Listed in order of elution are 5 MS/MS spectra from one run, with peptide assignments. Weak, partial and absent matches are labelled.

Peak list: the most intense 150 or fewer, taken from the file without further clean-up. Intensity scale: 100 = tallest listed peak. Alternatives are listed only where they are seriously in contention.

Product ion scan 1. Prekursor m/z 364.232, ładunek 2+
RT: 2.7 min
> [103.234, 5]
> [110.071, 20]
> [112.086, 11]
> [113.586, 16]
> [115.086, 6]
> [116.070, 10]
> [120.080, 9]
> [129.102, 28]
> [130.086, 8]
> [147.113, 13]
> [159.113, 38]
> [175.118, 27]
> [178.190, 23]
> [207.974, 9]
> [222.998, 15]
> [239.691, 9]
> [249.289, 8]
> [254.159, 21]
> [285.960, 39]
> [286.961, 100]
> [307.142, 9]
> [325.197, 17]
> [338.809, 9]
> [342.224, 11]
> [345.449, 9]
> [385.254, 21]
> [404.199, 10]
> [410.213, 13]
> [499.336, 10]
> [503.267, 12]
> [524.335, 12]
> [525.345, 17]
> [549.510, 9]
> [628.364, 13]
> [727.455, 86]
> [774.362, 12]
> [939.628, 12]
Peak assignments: no ion series assigned
What it could be: no reliable match
Measured neutral mass: 726.449 Da

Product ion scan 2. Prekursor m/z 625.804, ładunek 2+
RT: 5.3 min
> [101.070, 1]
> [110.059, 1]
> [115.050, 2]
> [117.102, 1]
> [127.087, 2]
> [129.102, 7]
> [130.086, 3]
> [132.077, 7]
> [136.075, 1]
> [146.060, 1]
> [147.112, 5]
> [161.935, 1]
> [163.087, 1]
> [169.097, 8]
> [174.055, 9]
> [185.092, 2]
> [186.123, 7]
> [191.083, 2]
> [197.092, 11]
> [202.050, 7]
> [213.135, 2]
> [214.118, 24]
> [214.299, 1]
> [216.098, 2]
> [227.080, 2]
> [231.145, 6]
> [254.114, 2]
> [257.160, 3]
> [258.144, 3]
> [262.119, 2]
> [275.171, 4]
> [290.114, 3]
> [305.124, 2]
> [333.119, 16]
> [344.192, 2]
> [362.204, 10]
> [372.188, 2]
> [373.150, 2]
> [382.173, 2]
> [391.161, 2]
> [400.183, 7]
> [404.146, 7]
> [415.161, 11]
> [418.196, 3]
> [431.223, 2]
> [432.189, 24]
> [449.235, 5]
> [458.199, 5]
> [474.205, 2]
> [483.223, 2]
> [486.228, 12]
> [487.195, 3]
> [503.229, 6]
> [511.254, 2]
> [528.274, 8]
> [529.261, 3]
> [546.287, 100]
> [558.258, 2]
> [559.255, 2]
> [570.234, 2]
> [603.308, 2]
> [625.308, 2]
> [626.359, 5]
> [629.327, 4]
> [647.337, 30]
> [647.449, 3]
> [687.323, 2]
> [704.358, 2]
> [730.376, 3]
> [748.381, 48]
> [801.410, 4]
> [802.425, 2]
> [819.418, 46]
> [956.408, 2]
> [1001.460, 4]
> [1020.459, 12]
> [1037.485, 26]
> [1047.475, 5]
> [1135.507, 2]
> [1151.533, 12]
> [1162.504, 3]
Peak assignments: no ion series assigned
What it could be: unidentified
Measured neutral mass: 1249.593 Da

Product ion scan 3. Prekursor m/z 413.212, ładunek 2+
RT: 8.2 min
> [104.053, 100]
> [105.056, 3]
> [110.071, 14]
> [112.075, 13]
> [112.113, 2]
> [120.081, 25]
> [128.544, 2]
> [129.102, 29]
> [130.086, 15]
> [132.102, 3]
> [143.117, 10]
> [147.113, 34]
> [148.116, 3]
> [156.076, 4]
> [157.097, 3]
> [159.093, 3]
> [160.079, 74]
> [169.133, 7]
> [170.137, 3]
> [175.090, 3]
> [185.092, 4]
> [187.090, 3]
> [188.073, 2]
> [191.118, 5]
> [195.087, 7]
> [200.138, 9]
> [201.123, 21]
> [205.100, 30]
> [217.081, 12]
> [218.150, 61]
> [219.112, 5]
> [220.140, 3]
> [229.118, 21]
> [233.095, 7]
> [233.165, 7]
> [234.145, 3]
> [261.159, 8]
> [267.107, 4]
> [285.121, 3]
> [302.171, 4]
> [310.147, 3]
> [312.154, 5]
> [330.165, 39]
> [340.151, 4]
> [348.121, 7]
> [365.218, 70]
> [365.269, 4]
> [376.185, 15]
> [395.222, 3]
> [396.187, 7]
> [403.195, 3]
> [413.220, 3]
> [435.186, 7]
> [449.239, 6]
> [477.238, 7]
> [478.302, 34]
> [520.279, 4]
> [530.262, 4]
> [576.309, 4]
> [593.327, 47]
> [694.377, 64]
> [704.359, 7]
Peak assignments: 147.113 = y1 +K, 593.327 = y5, 694.377 = y6 +T, 233.095 = b2 +MT, 129.102 = y1-H2O, 130.086 = y1-NH3, 205.100 = a2, 376.185 = internal-VFE, 104.053 = Imm-M, 120.081 = Imm-F, 105.056 = Imm-M isotope, 148.116 = y1 isotope
What it could be:
1. MTAVFEK - low
Measured neutral mass: 824.409 Da

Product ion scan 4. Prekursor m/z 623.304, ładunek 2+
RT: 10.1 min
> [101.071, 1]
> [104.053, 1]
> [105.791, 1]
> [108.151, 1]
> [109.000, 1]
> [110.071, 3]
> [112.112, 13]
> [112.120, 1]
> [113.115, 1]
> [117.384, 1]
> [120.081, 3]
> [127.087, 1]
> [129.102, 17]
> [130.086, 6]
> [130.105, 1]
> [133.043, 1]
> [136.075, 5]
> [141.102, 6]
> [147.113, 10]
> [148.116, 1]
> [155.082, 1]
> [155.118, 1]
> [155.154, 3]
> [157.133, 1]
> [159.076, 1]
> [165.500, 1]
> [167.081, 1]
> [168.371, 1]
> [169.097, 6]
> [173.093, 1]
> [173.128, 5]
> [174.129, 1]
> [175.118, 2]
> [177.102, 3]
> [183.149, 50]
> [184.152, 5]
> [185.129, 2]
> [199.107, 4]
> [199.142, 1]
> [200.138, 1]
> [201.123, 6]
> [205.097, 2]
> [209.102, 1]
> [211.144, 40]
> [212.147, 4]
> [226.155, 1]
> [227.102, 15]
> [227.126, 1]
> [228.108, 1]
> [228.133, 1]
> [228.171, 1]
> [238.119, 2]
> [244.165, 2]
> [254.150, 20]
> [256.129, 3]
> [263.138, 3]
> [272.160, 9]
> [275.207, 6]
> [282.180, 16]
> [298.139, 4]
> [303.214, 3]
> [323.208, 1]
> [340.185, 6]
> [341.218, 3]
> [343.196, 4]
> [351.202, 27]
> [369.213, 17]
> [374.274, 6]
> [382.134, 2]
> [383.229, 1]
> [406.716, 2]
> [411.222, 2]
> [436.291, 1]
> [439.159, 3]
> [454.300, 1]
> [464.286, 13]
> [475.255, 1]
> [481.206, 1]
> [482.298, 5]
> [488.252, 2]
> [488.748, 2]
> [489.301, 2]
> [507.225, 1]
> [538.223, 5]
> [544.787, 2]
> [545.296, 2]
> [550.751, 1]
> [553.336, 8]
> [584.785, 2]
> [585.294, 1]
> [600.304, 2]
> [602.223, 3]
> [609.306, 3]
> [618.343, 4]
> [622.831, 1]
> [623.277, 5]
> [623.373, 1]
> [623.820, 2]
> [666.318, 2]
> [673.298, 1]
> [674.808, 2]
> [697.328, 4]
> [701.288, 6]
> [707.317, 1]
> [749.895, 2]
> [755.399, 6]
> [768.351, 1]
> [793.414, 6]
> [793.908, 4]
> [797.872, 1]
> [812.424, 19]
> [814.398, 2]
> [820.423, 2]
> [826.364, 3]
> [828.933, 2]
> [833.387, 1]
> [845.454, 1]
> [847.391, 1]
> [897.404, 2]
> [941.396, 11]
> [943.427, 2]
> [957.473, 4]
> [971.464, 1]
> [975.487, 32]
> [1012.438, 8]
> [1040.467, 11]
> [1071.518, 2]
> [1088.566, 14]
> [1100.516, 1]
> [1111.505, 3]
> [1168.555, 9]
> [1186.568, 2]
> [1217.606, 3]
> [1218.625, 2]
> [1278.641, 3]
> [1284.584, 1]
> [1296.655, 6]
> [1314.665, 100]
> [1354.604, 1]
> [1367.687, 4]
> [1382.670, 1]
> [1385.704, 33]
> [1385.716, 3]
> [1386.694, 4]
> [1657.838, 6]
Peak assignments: no ion series assigned
What it could be: no peptide assigned
Measured neutral mass: 1244.593 Da

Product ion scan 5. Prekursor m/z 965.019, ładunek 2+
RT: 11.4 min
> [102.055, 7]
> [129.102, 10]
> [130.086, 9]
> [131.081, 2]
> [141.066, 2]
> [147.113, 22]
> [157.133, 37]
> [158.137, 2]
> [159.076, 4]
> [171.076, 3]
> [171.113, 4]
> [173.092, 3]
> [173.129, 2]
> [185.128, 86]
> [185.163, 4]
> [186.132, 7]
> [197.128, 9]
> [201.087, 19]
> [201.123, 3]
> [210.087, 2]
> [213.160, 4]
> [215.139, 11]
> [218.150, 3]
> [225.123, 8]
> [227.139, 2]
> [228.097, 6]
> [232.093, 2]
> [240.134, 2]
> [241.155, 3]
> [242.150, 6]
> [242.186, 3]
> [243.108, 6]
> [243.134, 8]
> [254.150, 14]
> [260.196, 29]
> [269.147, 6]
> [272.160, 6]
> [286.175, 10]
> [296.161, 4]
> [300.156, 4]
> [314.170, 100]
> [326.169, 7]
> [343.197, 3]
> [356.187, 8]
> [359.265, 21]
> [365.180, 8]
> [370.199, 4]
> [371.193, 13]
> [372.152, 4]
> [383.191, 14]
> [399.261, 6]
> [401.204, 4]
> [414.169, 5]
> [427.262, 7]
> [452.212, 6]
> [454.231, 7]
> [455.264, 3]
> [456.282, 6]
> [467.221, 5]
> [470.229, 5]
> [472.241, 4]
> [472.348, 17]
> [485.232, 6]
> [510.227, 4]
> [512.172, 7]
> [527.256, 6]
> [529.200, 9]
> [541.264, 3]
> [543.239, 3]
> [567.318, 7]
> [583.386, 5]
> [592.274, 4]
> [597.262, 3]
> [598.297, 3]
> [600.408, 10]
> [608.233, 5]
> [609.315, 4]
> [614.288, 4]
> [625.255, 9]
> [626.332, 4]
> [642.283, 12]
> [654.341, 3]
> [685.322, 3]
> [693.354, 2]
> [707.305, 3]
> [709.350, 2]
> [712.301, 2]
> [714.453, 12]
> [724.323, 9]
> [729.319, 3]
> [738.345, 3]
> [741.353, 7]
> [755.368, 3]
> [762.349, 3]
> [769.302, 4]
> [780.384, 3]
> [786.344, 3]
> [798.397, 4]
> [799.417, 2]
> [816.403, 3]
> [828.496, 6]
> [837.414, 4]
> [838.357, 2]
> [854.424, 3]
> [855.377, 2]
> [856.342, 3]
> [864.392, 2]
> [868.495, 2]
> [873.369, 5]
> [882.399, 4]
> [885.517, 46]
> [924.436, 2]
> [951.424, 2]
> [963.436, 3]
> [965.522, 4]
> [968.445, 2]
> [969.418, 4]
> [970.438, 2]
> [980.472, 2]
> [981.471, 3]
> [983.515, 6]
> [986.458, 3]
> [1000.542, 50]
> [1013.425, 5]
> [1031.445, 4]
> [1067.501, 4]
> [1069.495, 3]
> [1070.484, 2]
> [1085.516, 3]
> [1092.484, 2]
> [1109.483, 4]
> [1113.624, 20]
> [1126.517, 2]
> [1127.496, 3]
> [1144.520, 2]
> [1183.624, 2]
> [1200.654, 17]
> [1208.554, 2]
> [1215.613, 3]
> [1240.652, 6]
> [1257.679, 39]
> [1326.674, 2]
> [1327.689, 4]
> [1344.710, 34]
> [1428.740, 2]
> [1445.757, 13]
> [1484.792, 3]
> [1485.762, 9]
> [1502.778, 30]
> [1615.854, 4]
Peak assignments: no ion series assigned
What it could be: no confident match
Measured neutral mass: 1928.023 Da

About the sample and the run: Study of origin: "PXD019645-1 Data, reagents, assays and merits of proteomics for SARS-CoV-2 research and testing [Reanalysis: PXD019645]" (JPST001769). Enzyme used for proteolysis: trypsin. The mass spectrometer was Orbitrap Fusion Lumos.